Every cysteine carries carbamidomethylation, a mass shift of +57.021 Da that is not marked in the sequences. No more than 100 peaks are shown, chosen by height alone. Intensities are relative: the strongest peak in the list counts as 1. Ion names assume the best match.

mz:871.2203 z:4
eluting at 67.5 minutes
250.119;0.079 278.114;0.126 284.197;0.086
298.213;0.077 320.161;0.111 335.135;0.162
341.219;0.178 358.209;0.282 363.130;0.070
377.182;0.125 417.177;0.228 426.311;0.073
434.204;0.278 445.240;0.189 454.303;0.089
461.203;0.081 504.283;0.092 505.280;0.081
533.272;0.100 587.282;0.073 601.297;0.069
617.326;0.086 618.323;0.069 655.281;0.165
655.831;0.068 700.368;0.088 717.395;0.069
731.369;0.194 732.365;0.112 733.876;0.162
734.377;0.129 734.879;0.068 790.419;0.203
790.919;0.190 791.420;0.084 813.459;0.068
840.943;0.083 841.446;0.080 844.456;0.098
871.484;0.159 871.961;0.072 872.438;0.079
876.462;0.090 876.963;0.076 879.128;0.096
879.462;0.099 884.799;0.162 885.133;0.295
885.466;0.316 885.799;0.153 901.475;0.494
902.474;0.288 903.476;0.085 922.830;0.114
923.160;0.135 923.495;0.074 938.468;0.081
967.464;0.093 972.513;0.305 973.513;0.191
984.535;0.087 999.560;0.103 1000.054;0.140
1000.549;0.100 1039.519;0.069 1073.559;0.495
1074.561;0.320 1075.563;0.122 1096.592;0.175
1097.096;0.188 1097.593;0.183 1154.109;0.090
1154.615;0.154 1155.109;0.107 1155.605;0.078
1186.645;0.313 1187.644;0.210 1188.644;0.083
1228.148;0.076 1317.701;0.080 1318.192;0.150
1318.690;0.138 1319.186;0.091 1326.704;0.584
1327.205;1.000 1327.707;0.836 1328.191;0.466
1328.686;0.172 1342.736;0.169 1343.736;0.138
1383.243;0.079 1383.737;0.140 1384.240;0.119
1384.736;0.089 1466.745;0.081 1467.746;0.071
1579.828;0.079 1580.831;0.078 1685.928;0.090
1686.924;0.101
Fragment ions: y3 (358.209), y4 (445.240), y6 (617.326), y7 (731.369), y8 (844.456), y9 (901.475), y10 (972.513), y11 (1073.559), y12 (1186.645), y14 (1342.736), y17 (1685.928), y20²⁺ (999.560), y22²⁺ (1096.592), y23²⁺ (1154.109), y26²⁺ (1326.704), y26³⁺ (884.799), y27²⁺ (1383.243), b3 (377.182), b4 (434.204), b5 (533.272), b7 (717.395), y26-H2O²⁺ (1317.701), y26-NH3²⁺ (1318.192), b4-NH3 (417.177), b6-NH3 (587.282), b7-NH3 (700.368), b8-NH3 (813.459), b14-H2O (1466.745), b14-H2O²⁺ (733.876), a5 (505.280), internal NY-CO (250.119), internal NY (278.114), internal VAL (284.197), internal ALL (298.213), internal YGV (320.161), internal NYG (335.135), internal GVAL (341.219), internal PTFN(+0.98) (461.203), internal PTFN(+0.98)GH (655.281), y6+i (618.323), y7+i (732.365), b14-H2O²⁺+i (734.377), b14-H2O²⁺+2i (734.879), y26³⁺+i (885.133), y26³⁺+2i (885.466), y26³⁺+3i (885.799), y9+i (902.474), y9+2i (903.476), y10+i (973.513), y20²⁺+i (1000.054), y20²⁺+2i (1000.549), y11+i (1074.561), y11+2i (1075.563), y22²⁺+i (1097.096), y22²⁺+2i (1097.593), y23²⁺+i (1154.615), y23²⁺+2i (1155.109), y23²⁺+3i (1155.605), y12+i (1187.644), y12+2i (1188.644), y26-NH3²⁺+i (1318.690), y26-NH3²⁺+2i (1319.186), y26²⁺+i (1327.205), y26²⁺+2i (1327.707), y26²⁺+3i (1328.191), y14+i (1343.736), y27²⁺+i (1383.737), y27²⁺+2i (1384.240), y27²⁺+3i (1384.736), b14-H2O+i (1467.746), y17+i (1686.924)
Best match: VNYGVALLPTFN(+0.98)GHPSKPFVGVLTAGINTASPNK
Confidence: 98%
Formula: C160H249N41O46
Calculated monoisotopic mass: 3480.8405 Da
Order taken from the database: V1-Y3, A6-L7, P9-F11, G13-H14, P15-K17, P18-V20, G21-V22, T29-A30, P32-K34

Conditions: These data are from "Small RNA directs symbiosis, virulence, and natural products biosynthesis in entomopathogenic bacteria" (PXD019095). organism=Photorhabdus laumondii. enzyme=trypsin. What were the spectra measured on? Q Exactive.